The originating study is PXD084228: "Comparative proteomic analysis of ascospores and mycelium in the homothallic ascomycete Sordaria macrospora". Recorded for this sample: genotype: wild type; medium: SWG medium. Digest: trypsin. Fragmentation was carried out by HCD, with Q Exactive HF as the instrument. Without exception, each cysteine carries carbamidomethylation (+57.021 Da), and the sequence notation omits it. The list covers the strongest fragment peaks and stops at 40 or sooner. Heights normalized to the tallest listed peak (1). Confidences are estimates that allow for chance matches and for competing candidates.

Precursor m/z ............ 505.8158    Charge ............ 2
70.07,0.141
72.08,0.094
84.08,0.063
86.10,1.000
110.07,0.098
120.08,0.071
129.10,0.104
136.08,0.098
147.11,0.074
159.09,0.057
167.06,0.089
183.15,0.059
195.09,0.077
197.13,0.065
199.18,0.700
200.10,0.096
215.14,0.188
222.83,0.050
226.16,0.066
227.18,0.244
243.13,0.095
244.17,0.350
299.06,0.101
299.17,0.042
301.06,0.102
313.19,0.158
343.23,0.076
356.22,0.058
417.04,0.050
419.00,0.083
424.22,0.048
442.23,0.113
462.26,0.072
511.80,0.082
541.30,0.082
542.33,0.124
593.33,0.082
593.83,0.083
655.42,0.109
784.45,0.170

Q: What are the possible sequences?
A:
- LLEIAQVPK (99%)

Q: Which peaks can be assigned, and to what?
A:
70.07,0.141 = imm. P
72.08,0.094 = imm. V
84.08,0.063 = imm. K-NH3
86.10,1.000 = imm. L/I
110.07,0.098 = ?
120.08,0.071 = ?
129.10,0.104 = y1-H2O
136.08,0.098 = ?
147.11,0.074 = y1
159.09,0.057 = ?
167.06,0.089 = ?
183.15,0.059 = ?
195.09,0.077 = ?
197.13,0.065 = internal VP
199.18,0.700 = a2
200.10,0.096 = internal AQ
215.14,0.188 = internal LE-CO
222.83,0.050 = ?
226.16,0.066 = y2-H2O
227.18,0.244 = b2
243.13,0.095 = internal LE
244.17,0.350 = y2
299.06,0.101 = ?
299.17,0.042 = internal AQV
301.06,0.102 = ?
313.19,0.158 = internal IAQ
343.23,0.076 = y3
356.22,0.058 = b3
417.04,0.050 = ?
419.00,0.083 = ?
424.22,0.048 = ?
442.23,0.113 = internal EIAQ
462.26,0.072 = ?
511.80,0.082 = ?
541.30,0.082 = ?
542.33,0.124 = y5
593.33,0.082 = ?
593.83,0.083 = ?
655.42,0.109 = y6
784.45,0.170 = y7

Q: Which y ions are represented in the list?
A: y1, y2, y3, y5, y6 and y7.

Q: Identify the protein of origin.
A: UTP--glucose-1-phosphate uridylyltransferase (SMACR_04810, A0A8S8ZWD4), residues 313 to 321.

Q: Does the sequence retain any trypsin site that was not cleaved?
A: No missed sites.

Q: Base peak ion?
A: m/z 86.10, ion imm. L/I, the immonium ion of leucine or isoleucine.